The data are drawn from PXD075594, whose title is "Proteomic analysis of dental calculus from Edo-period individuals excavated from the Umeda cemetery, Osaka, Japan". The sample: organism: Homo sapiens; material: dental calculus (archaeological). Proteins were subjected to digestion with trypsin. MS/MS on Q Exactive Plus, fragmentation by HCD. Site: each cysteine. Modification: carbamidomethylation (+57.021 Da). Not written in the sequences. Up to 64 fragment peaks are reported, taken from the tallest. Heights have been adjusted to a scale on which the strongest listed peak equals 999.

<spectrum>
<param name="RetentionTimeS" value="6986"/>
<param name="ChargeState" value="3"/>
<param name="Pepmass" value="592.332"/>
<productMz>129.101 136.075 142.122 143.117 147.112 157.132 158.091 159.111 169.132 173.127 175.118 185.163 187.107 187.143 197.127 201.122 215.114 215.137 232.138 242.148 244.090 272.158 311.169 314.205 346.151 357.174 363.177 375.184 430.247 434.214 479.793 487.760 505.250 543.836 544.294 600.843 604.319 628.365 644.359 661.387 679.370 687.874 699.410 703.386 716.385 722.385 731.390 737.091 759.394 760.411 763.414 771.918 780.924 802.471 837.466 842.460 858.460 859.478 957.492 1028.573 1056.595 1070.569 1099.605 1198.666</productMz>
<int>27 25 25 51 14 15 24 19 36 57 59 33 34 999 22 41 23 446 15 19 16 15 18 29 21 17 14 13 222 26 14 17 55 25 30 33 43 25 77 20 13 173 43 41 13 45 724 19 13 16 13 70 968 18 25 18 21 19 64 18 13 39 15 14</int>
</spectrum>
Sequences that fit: {"TLVSSSLIDRVVAAMGR": 0.99}
Chemical formula: C75H135N23O24S | Theoretical neutral mass: 1773.9771 Da | Cleavages seen: 15 of 16 | Measured neutral mass: 1773.974 Da
Assigned peaks: 158.091 is y_1-NH3, 159.111 is int VS-CO, 173.127 is int SL-CO, 175.118 is y_1, 187.107 is int VS, 187.143 is a_2, 197.127 is b_2-H2O, 201.122 is int SL, 215.114 is y_2-NH3, 215.137 is b_2, 232.138 is y_2, 242.148 is int VAA, 314.205 is b_3, 346.151 is y_3-NH3, 363.177 is y_3, 375.184 is int SSSL, 430.247 is y_8^2+, 434.214 is y_4, 487.760 is y_9^2+, 505.250 is y_5, 600.843 is y_11^2+, 604.319 is y_6, 644.359 is y_12^2+, 687.874 is y_13^2+, 703.386 is y_7, 722.385 is y_14-H2O^2+, 731.390 is y_14^2+, 763.414 is b_15-H2O^2+, 771.918 is y_15-H2O^2+, 780.924 is y_15^2+, 837.466 is y_16^2+, 842.460 is y_8-NH3, 859.478 is y_8, 957.492 is y_9-NH3, 1070.569 is y_10-NH3